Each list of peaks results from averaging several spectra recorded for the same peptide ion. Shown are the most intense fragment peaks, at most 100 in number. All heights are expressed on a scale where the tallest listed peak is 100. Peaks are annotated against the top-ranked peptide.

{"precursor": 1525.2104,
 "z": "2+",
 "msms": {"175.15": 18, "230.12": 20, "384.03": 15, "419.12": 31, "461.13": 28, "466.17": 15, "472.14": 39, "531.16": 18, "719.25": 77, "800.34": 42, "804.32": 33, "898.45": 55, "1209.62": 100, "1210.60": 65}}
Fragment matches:
898.45	y8
1209.62	y11 +PTL
419.12	b4
719.25	b7 +AND
230.12	b2-NH3
472.14	b5-H2O
800.34	b8-H2O
1210.60	y11+i
Call: MDATANDVPSEFDVQGYPTLYFVTPSGK (weak)

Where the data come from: The sample under study is from Zea mays. Tandem mass spectra were obtained by HCD. Fragments were measured at unit resolution, so match them within 0.5 m/z.